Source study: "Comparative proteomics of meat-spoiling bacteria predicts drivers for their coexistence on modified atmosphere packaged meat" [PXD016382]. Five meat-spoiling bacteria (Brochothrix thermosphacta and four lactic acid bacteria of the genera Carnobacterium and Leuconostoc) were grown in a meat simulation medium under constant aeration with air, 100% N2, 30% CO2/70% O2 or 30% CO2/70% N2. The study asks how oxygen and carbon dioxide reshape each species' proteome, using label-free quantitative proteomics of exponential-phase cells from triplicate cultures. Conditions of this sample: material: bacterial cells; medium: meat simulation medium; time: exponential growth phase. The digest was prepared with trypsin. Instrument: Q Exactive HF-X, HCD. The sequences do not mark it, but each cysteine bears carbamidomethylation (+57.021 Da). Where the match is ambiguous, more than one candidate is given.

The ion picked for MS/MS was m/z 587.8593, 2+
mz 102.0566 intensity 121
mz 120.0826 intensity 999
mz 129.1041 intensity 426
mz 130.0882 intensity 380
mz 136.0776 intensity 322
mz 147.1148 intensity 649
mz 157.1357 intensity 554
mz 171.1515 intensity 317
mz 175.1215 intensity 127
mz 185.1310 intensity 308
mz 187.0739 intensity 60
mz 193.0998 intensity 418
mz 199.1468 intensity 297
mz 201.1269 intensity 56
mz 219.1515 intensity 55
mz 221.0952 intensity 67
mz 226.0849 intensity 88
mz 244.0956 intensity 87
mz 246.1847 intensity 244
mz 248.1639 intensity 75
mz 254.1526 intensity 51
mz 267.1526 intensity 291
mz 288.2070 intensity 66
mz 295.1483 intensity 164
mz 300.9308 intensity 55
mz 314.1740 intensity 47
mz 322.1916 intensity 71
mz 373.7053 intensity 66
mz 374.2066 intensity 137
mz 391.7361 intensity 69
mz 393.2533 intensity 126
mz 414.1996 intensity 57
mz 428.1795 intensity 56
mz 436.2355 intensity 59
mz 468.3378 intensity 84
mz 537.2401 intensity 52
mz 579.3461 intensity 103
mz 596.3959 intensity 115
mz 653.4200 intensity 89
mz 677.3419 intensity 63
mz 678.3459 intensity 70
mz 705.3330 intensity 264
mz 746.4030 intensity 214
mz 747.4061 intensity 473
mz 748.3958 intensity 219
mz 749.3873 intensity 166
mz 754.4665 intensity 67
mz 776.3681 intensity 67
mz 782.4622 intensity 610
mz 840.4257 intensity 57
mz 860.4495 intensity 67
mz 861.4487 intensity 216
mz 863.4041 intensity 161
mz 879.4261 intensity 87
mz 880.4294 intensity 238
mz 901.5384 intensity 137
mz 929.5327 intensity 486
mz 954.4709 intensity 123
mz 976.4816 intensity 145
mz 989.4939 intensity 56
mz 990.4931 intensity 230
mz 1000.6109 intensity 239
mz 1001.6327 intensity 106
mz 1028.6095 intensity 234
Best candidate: RLVVQGEFVK
How sure: high
Chemical formula: C54H91N15O14
Theoretical neutral mass: 1173.6870 Da
Share of listed intensity explained: 42%
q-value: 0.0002
Peak identities:
  147.1148 y(1)
  246.1847 y(2)
  393.2533 y(3)
  468.3378 b(4)
  596.3959 b(5)
  653.4200 b(6)
  782.4622 b(7)
  391.7361 b(7) 2+
  929.5327 b(8)
  1028.6095 b(9)
  129.1041 y(1)-H2O
  130.0882 y(1)-NH3
  754.4665 a(7)
  901.5384 a(8)
  1000.6109 a(9)
  579.3461 parent-NH3 2+
  102.0566 Imm-E
  120.0826 Imm-F
Apparently also in the isolation window: AIENPNVNFR/2 at m/z 587.31, with y(1) 175.1215, b(2) 185.1310, b(3) 314.1740, y(2) 322.1916, y(3) 436.2355, y(6) 746.4030, y(7) 860.4495, y(8) 989.4939